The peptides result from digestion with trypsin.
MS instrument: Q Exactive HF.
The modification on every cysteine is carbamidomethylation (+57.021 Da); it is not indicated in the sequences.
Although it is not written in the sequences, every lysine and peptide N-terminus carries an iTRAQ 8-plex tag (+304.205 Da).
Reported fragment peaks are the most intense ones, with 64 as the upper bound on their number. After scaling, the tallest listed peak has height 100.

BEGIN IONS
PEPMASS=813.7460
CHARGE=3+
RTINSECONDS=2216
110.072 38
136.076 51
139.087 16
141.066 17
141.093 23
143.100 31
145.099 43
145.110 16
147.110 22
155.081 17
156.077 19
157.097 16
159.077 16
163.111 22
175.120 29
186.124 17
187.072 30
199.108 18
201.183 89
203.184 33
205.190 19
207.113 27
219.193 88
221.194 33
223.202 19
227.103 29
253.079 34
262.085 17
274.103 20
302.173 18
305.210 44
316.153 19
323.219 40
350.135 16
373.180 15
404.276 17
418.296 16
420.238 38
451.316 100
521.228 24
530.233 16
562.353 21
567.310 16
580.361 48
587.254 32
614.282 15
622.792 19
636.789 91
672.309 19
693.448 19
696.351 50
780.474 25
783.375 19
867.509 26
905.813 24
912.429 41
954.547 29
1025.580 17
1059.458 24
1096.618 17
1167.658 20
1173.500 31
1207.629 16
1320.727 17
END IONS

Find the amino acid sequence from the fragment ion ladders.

Precursor neutral mass is 2438.216 Da (m/z 813.7460, charge state 3+).

For the y series, read from the C-terminus and start from water plus a proton (19.018):
y1 451.316: +432.298 = K(+304.21)
y2 580.361: +129.045 = E
y3 693.448: +113.087 = L/I
y4 780.474: +87.026 = S
y5 867.509: +87.035 = S
y6 954.547: +87.038 = S
y7 1025.580: +71.033 = A
y8 1096.618: +71.038 = A
y9 1167.658: +71.040 = A
Last y ion to whole peptide (MH+): 1271.57 = a gap, not read here

From a start of one proton (1.007), the b ions read from the N-terminal end:
b1 420.238: +419.231 = D with the terminal +304.21
b2 567.310: +147.072 = F
b3 696.351: +129.041 = E
b4 783.375: +87.024 = S
b5 912.429: +129.054 = E
b6 1059.458: +147.029 = M(+15.99)
b7 1173.500: +114.042 = N

Across the two ladders, b 1173.500 to the complement of y 1167.658: 99.07 = V

We match the spectrum to DFESEM(+15.99)NVAAASSSLEK, calculated mass 2438.210 Da. The ladders do not distinguish L from I.

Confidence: 99%
What each peak is:
- y1, 451.316
- y2, 580.361
- y3, 693.448
- y4, 780.474
- y5, 867.509
- y6, 954.547
- y7, 1025.580
- y8, 1096.618
- y9, 1167.658
- b1, 420.238
- b2, 567.310
- b3, 696.351
- b4, 783.375
- b5, 912.429
- b6, 1059.458
- b7, 1173.500
- y2-H2O, 562.353